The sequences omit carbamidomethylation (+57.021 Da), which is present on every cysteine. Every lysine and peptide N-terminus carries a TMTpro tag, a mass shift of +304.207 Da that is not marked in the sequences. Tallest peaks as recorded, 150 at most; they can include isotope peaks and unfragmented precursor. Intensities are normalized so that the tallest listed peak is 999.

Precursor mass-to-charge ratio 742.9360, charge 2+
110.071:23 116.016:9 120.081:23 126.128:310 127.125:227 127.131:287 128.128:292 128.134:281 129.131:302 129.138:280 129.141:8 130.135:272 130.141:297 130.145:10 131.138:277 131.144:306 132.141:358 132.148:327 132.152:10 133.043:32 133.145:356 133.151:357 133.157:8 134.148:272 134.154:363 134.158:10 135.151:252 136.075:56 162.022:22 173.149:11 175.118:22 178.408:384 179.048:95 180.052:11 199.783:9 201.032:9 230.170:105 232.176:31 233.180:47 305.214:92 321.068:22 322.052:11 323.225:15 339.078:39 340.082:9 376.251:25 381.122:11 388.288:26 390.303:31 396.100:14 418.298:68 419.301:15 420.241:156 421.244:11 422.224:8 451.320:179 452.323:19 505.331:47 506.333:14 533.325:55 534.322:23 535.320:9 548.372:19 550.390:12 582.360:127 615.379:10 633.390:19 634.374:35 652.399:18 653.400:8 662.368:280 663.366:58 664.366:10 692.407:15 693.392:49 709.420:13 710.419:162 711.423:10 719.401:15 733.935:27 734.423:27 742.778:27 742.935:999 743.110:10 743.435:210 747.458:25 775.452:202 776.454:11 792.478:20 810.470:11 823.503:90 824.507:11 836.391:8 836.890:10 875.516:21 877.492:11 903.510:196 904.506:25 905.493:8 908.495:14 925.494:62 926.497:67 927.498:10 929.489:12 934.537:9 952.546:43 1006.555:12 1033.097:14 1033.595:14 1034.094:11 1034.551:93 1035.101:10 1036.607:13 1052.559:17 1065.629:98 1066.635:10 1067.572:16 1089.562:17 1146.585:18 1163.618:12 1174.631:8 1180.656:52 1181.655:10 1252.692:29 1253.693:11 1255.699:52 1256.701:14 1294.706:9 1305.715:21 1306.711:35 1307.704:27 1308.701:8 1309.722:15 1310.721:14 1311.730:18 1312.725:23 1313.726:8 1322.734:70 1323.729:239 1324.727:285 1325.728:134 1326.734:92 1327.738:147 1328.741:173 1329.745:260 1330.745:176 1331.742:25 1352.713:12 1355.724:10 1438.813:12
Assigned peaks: 451.32 y1, 582.36 y2, 710.42 y3, 823.50 y4, 952.55 y5, 1065.63 y6, 420.24 b1, 533.33 b2, 662.37 b3, 775.45 b4, 903.51 b5, 1034.55 b6, 692.41 y3-H2O, 693.39 y3-NH3, 934.54 y5-H2O, 505.33 a2, 634.37 a3, 747.46 a4, 875.52 a5, 1006.56 a6, 733.94 prec-H2O++, 734.42 prec-NH3++, 742.94 prec++, 305.21 tag ion, 126.13 tag reporter, 127.13 tag reporter, 127.13 tag reporter, 128.13 tag reporter, 128.13 tag reporter, 129.13 tag reporter, 129.14 tag reporter, 129.14 tag reporter, 130.14 tag reporter, 130.14 tag reporter, 130.15 tag reporter, 131.14 tag reporter, 131.14 tag reporter, 132.14 tag reporter, 132.15 tag reporter, 132.15 tag reporter, 133.15 tag reporter, 133.15 tag reporter, 133.16 tag reporter, 134.15 tag reporter, 134.15 tag reporter, 134.16 tag reporter, 135.15 tag reporter, 421.24 b1 M+1, 452.32 y1 M+1, 506.33 a2 M+1, 663.37 b3 M+1, 664.37 b3 M+2, 711.42 y3 M+1, 743.44 prec++ M+1, 776.45 b4 M+1, 824.51 y4 M+1, 904.51 b5 M+1, 1066.64 y6 M+1
Proposed peptide: DLEIQMK, probability 99%
Calculated monoisotopic mass: 1483.8565 Da
Mass error: +0.6 ppm
Bond coverage: 6 of 6
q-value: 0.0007
Source protein: ADP-ribosylation factor GTPase-activating protein 3 (ARFGAP3, Q9NP61)
Position in protein: 281-287
Residues whose order the peaks leave open: none

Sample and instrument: The origin of the sample is Homo sapiens. Proteolysis: trypsin. Fragmentation was carried out by HCD, with Orbitrap Fusion Lumos as the instrument.